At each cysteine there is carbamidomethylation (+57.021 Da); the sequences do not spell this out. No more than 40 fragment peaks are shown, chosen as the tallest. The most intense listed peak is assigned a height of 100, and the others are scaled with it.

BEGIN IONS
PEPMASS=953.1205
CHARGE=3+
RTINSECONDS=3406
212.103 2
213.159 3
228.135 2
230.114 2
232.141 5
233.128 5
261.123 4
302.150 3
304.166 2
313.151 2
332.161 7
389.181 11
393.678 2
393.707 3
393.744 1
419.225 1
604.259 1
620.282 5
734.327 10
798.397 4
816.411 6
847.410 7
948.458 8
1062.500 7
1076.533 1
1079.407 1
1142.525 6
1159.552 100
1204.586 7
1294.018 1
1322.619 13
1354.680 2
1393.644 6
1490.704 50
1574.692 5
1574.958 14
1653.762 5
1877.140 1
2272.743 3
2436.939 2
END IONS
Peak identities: {"232.141": "y(2) +GR", "620.282": "y(5) +CVE", "734.327": "y(6) +N", "847.410": "y(7) +L", "948.458": "y(8) +T", "1062.500": "y(9) +N", "1159.552": "y(10) +P", "1322.619": "y(11) +Y", "1393.644": "y(12) +A", "1490.704": "y(13) +P", "1653.762": "y(14) +Y", "213.159": "b(2) +VL", "816.411": "b(8)", "1076.533": "b(10) +PY", "1204.586": "b(11) +Q", "1142.525": "y(10)-NH3", "798.397": "b(8)-H2O", "212.103": "internal PN", "228.135": "internal LN", "230.114": "internal TQ", "233.128": "internal PY-CO", "261.123": "internal PY", "313.151": "internal PNT", "332.161": "internal YPA", "389.181": "internal PYQ"}
Top candidate: VLTQSATDPYQYPAYPNTLNCVEGR, 0.99
PTMs: only the fixed ones
Formula: C125H189N33O42S
Calculated monoisotopic mass: 2856.3389 Da
Explained intensity: 86%
Backbone bonds with an ion: 14 of 24
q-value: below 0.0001
Organism: Schistosoma mansoni
Measured neutral mass: 2856.340 Da
Order not fixed by the main ion series: V1-L2, T3-D8, P9-Y10, C21-E23, G24-R25

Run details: The sample comes from Schistosoma mansoni. Experimental condition: material: esophageal fragment; time: adult, 45 days after mouse infection. Protease for the digest: trypsin.